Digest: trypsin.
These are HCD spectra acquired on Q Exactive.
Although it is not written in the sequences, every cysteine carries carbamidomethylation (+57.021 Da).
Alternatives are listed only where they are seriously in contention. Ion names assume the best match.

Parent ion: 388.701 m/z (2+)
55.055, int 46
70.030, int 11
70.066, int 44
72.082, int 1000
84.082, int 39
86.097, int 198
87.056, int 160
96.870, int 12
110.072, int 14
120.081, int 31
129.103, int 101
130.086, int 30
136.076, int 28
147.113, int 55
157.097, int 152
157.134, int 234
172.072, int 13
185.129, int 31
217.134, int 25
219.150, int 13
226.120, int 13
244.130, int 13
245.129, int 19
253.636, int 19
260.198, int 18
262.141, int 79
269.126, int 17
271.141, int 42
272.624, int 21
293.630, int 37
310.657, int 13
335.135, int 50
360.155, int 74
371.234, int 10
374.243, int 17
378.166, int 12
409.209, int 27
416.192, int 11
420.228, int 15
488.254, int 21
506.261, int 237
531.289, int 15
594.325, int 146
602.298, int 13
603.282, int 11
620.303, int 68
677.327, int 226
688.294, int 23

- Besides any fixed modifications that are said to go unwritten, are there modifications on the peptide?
  No reportable modification.

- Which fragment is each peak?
  147.113 is y1 +K, 262.141 is y2 +D, 409.209 is y3 +F, 506.261 is y4 +P, 253.636 is y4++, 620.303 is y5 +N, 310.657 is y5++, 677.327 is y6 +G, 157.097 is b2 +VG, 271.141 is b3 +N, 130.086 is y1-NH3, 244.130 is y2-H2O, 488.254 is y4-H2O, 602.298 is y5-H2O, 603.282 is y5-NH3, 129.103 is a2, 172.072 is internal-GN, 217.134 is internal-PF-CO, 245.129 is internal-PF, 269.126 is internal-GNP, 360.155 is internal-PFD, 416.192 is internal-GNPF, 70.066 is imm. P, 72.082 is imm. V, 84.082 is imm. K-NH3, 87.056 is imm. N, 120.081 is imm. F

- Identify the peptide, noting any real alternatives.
    VGNPFDK, 0.99

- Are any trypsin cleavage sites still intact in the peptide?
  It has none.

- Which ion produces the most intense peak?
  Ion: imm. V. m/z: 72.082. Corresponds to the immonium ion of valine.